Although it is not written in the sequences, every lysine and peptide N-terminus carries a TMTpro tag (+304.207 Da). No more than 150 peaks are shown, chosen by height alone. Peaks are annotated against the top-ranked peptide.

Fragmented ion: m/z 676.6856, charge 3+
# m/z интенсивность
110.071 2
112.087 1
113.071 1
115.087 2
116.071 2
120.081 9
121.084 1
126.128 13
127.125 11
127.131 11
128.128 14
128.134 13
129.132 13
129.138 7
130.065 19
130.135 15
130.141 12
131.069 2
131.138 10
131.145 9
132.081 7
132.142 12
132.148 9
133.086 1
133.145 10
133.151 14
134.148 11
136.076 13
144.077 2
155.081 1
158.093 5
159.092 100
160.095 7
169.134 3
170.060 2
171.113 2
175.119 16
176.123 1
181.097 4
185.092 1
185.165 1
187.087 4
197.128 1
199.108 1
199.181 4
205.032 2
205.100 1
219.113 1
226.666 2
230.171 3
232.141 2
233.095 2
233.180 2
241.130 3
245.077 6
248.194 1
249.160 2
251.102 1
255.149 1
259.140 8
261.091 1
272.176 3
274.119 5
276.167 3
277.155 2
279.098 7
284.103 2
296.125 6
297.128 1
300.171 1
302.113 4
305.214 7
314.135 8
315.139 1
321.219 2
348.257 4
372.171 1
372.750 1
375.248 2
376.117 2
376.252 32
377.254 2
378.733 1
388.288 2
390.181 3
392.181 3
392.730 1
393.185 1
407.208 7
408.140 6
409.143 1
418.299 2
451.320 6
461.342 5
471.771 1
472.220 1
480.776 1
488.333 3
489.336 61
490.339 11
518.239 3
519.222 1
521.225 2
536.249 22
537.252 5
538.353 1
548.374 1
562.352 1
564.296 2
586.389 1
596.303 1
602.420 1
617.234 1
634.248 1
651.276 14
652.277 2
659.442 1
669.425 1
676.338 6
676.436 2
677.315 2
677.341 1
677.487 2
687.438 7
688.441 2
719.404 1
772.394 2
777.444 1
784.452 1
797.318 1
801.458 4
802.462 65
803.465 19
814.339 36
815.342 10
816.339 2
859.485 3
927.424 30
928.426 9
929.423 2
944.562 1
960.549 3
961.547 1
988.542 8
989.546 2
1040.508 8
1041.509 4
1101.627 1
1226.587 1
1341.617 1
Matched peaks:
112.09 immonium R-NH3
126.13 reporter
127.13 reporter
127.13 reporter
128.13 reporter
128.13 reporter
129.13 reporter
129.14 reporter
130.14 reporter
130.14 reporter
131.14 reporter
131.15 reporter
132.14 reporter
132.15 reporter
133.15 reporter
133.15 reporter
134.15 reporter
136.08 immonium Y
158.09 y1-NH3+
159.09 immonium W
160.10 immonium W M+1
171.11 int PT-CO
175.12 y1+
176.12 y1+ M+1
181.10 int PT-H2O
199.11 int PT
205.10 int MT-CO
233.10 int MT
245.08 int DE
249.16 int IY-CO
251.10 int YD-CO
259.14 y2-NH3+
261.09 int EM
272.18 int WL-CO
274.12 int DW-CO
276.17 y2+
277.16 int IY
279.10 int YD
296.13 int PTD-H2O
297.13 int PTD-H2O M+1
300.17 int WL
302.11 int DW
305.21 cleaved tag
314.14 int PTD
315.14 int PTD M+1
348.26 a1+
376.12 int DEM
376.25 b1+
377.25 b1+ M+1
390.18 y3-NH3+
392.18 int IYD
393.19 int IYD M+1
407.21 y3+
408.14 int YDE
409.14 int YDE M+1
461.34 a2+
489.34 b2+
490.34 b2+ M+1
518.24 y4-H2O+
519.22 y4-NH3+
521.23 int IYDE
536.25 y4+
537.25 y4+ M+1
586.39 b3+
634.25 y5-NH3+
651.28 y5+
652.28 y5+ M+1
659.44 a4+
669.43 b4-H2O+
687.44 b4+
688.44 b4+ M+1
784.45 b5-H2O+
797.32 y6-NH3+
802.46 b5+
803.47 b5+ M+1
814.34 y6+
815.34 y6+ M+1
816.34 y6+ M+2
927.42 y7+
928.43 y7+ M+1
929.42 y7+ M+2
960.55 a6+
961.55 a6+ M+1
988.54 b6+
989.55 b6+ M+1
1040.51 y8+
1041.51 y8+ M+1
1101.63 b7+
1226.59 y9+
1341.62 y10+
Best match: ALPTDWLIYDEMTR
How sure: high
Formula: C86[13C]7H143N19[15N]2O27S
Precursor error: -0.4 ppm
Protein's organism: Homo sapiens
Order not shown by the fragments: none

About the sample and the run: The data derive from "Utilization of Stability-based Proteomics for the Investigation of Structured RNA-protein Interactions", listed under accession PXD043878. The sample was sourced from Homo sapiens. Sample details: strain: LNCaP; material: nuclear lysate. Cleaved with trypsin. The mass spectrometer used was Orbitrap Exploris 480, with HCD as the fragmentation method.